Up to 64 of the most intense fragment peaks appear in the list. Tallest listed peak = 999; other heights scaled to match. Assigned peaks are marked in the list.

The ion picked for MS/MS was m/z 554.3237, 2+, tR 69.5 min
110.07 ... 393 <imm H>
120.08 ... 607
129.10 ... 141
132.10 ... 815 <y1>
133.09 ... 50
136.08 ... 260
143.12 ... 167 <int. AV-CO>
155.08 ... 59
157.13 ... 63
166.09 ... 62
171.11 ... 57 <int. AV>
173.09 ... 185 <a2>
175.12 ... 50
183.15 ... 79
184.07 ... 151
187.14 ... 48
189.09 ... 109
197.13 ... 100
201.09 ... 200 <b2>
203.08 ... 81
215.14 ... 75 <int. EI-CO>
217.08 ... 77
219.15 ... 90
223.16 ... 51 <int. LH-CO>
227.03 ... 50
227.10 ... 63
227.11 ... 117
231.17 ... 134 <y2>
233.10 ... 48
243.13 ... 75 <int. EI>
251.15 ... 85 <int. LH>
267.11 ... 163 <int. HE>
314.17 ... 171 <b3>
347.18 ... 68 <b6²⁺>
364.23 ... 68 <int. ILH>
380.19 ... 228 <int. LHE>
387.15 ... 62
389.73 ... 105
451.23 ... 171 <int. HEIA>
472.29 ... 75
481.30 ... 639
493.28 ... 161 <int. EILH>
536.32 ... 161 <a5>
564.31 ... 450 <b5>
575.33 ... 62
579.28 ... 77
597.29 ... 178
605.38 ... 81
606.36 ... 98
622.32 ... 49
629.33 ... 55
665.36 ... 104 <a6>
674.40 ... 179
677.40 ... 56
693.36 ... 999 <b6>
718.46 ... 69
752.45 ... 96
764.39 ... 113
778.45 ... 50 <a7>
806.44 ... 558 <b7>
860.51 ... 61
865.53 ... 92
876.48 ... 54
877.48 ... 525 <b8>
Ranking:
* AEILHEIAVL 95%
Modified residues: none | Chemical formula: C51H86N12O15 | Theoretical neutral mass: 1106.6336 Da | Share of listed intensity explained: 58% | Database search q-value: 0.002 | Taxon: Homo sapiens | Neutral mass: 1106.633 Da

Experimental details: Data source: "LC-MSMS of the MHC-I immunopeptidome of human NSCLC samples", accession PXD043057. Species of origin: Homo sapiens. Conditions of this sample: material: lung tumor tissue; clinical group: non-small cell lung carcinoma; extract: MHC class I immunoprecipitation (W6/32), eluted peptides. Proteolytic digestion was not part of the sample preparation. Note that the instrument was orbitrap.